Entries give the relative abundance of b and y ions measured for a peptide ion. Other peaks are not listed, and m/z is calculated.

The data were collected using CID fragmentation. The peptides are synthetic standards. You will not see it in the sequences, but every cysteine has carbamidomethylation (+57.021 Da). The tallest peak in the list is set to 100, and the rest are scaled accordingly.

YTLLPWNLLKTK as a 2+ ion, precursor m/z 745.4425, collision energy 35
248.160	1	y2
265.118	2	b2
376.255	1	y3
378.202	6	b3
451.777	1	y7++
489.340	1	y4
491.286	5	b4
500.303	9	y8++
556.845	6	y9++
588.339	1	b5
602.424	1	y5
613.387	9	y10++
663.911	4	y11++
672.390	1	b11++
716.466	9	y6
774.419	1	b6
888.461	1	b7
902.546	3	y7
999.599	100	y8
1001.545	2	b8
1112.683	9	y9
1114.630	2	b9
1225.767	5	y10
1242.724	1	b10
1326.814	1	y11
1343.772	2	b11

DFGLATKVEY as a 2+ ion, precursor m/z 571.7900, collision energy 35
182.081	24	y1
263.103	12	b2
311.124	9	y2
320.124	30	b3
320.171	30	y5++
355.690	1	y6++
367.198	1	b7++
410.192	5	y3
412.232	1	y7++
416.732	2	b8++
433.208	45	b4
440.742	2	y8++
481.253	22	b9++
504.245	32	b5
514.277	3	y9++
538.287	15	y4
605.293	10	b6
639.335	38	y5
710.372	100	y6
733.388	8	b7
823.456	6	y7
832.456	36	b8
880.477	31	y8
961.499	93	b9

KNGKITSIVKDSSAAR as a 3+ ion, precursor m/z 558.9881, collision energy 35
175.119	3	y1
243.145	1	b2
246.132	1	y5++
246.156	1	y2
271.176	1	b5++
300.167	1	b3
317.193	2	y3
321.700	1	b6++
365.216	1	b7++
367.693	11	y7++
404.225	6	y4
417.227	9	y8++
421.758	1	b8++
428.262	4	b4
471.293	7	b9++
491.257	21	y5
535.340	10	b10++
541.346	18	b5
567.809	4	y11++
592.854	7	b11++
606.284	56	y6
624.351	8	y12++
636.370	3	b12++
642.393	3	b6
679.886	2	b13++
688.399	9	y13++
715.404	3	b14++
716.910	24	y14++
729.425	2	b7
734.379	25	y7
750.923	4	b15++
773.931	100	y15++
833.448	10	y8
842.509	6	b8
941.578	14	b9
946.532	1	y9
1033.564	2	y10
1069.673	1	b10
1134.611	3	y11
1247.695	1	y12

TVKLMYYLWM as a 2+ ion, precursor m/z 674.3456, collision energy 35
201.123	2	b2
329.218	6	b3
336.138	42	y2
368.707	1	b6++
442.302	5	b4
449.222	11	y3
450.238	2	b7++
506.780	5	b8++
573.343	42	b5
574.288	15	y8++
599.820	32	b9++
612.285	48	y4
623.822	2	y9++
736.406	61	b6
775.348	41	y5
899.470	27	b7
906.389	5	y6
1012.554	100	b8
1019.473	11	y7
1147.568	14	y8
1198.633	14	b9
1246.636	1	y9

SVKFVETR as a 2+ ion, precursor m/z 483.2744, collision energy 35
175.119	2	y1
187.108	4	b2
276.167	48	y2
281.173	1	b5++
315.203	4	b3
326.177	2	y5++
390.224	100	y6++
396.219	1	b7++
405.209	9	y3
462.271	17	b4
504.278	36	y4
561.340	5	b5
651.346	78	y5
690.382	26	b6
779.441	26	y6
791.430	2	b7

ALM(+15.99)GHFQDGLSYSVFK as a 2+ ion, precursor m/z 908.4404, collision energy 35
294.181	16	y2
332.164	2	b3
389.185	2	b4
393.250	8	y3
480.282	22	y4
487.213	1	b9++
508.258	2	y9++
526.244	18	b5
543.755	3	b10++
572.288	1	y10++
587.271	5	b11++
643.345	17	y5
673.313	32	b6
712.319	6	b13++
714.351	28	y12++
730.377	44	y6
742.862	23	y13++
761.853	6	b14++
801.371	21	b7
816.380	42	y14++
835.388	6	b15++
843.461	7	y7
872.922	7	y15++
900.483	100	y8
916.398	31	b8
973.420	5	b9
1015.509	41	y9
1086.504	37	b10
1143.568	46	y10
1173.536	13	b11
1290.636	79	y11
1336.599	13	b12
1423.631	8	b13
1427.695	12	y12
1484.717	26	y13
1522.699	17	b14
1631.752	1	y14
1669.768	9	b15

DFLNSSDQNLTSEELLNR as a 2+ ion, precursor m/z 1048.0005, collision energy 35
289.162	1	y2
376.187	4	b3
402.246	25	y3
490.230	5	b4
515.330	32	y4
577.262	7	b5
644.373	33	y5
658.844	1	y11++
664.294	3	b6
716.357	1	y12++
773.415	24	y6
779.321	6	b7
803.389	3	y14++
860.411	100	y15++
860.447	100	y7
907.379	9	b8
916.953	11	y16++
961.495	97	y8
990.487	2	y17++
1021.422	25	b9
1074.579	30	y9
1134.506	37	b10
1188.622	37	y10
1235.554	19	b11
1316.680	21	y11
1322.586	4	b12
1431.707	23	y12
1451.629	7	b13
1518.740	20	y13
1580.671	11	b14
1605.771	21	y14
1693.755	14	b15
1719.814	5	y15
1806.839	16	b16
1832.898	1	y16
1920.882	5	b17

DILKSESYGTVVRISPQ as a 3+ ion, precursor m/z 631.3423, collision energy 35
229.118	1	b2
244.129	17	y2
331.161	4	y3
342.202	1	b3
350.211	1	y6++
387.206	1	b7++
399.745	1	y7++
444.245	2	y4
450.269	1	y8++
468.737	1	b8++
470.297	2	b4
478.780	1	y9++
497.248	1	b9++
547.772	2	b10++
557.329	1	b5
597.306	2	b11++
600.346	3	y5
603.828	1	y11++
668.349	1	y12++
686.372	1	b6
699.415	15	y6
711.865	1	y13++
724.891	9	b13++
773.404	1	b7
775.912	1	y14++
781.433	17	b14++
798.483	2	y7
824.949	100	b15++
832.454	2	y15++
873.475	4	b16++
888.996	1	y16++
899.531	1	y8
936.467	1	b8
956.552	1	y9
993.489	1	b9
1094.536	1	b10
1119.616	1	y10
1193.605	1	b11